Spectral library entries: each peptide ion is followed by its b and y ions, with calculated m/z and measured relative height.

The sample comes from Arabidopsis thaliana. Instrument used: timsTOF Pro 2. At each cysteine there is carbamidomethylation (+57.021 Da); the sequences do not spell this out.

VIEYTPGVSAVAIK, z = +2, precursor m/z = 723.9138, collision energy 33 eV
```
342.202 = 22 "b(3)+"
505.266 = 43 "b(4)+"
588.372 = 53 "y(6)+"
606.313 = 37 "b(5)+"
744.461 = 72 "y(8)+"
841.514 = 90 "y(9)+"
942.562 = 100 "y(10)+"
1105.625 = 36 "y(11)+"
1234.668 = 15 "y(12)+"
```

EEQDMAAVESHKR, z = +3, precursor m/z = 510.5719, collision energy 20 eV
```
413.730 = 64 "y(7)++"
440.273 = 35 "y(3)+"
449.249 = 100 "y(8)++"
514.769 = 71 "y(9)++"
572.282 = 45 "y(10)++"
633.218 = 31 "b(5)+"
636.312 = 64 "y(11)++"
656.347 = 50 "y(5)+"
700.833 = 45 "y(12)++"
755.416 = 37 "y(6)+"
775.293 = 45 "b(7)+"
826.453 = 54 "y(7)+"
1028.531 = 43 "y(9)+"
```

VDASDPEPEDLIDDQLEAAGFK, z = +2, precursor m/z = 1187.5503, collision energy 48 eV
```
422.240 = 91 "y(4)+"
488.199 = 62 "b(5)+"
493.277 = 51 "y(5)+"
622.320 = 67 "y(6)+"
714.294 = 72 "b(7)+"
978.489 = 48 "y(9)+"
1055.416 = 18 "b(10)+"
1093.516 = 45 "y(10)+"
1168.500 = 100 "b(11)+"
```

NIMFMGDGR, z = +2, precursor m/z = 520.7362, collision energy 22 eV
```
359.175 = 100 "b(3)+"
404.189 = 39 "y(4)+"
535.229 = 63 "y(5)+"
637.284 = 51 "b(5)+"
682.298 = 74 "y(6)+"
813.338 = 87 "y(7)+"
```

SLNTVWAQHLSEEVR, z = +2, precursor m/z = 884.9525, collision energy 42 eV
```
274.187 = 25 "y(2)+"
403.230 = 48 "y(3)+"
416.214 = 100 "b(4)+"
619.305 = 24 "y(5)+"
732.389 = 8 "y(6)+"
869.448 = 12 "y(7)+"
997.506 = 56 "y(8)+"
1037.516 = 29 "b(9)+"
1068.543 = 48 "y(9)+"
1254.623 = 4 "y(10)+"
```

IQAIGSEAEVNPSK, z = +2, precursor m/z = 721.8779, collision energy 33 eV
```
242.150 = 38 "b(2)+"
313.187 = 79 "b(3)+"
331.198 = 54 "y(3)+"
426.271 = 65 "b(4)+"
445.241 = 100 "y(4)+"
483.293 = 70 "b(5)+"
544.309 = 23 "y(5)+"
570.325 = 52 "b(6)+"
673.352 = 58 "y(6)+"
770.404 = 21 "b(8)+"
873.431 = 58 "y(8)+"
960.463 = 46 "y(9)+"
1017.485 = 60 "y(10)+"
1130.569 = 74 "y(11)+"
1201.606 = 70 "y(12)+"
```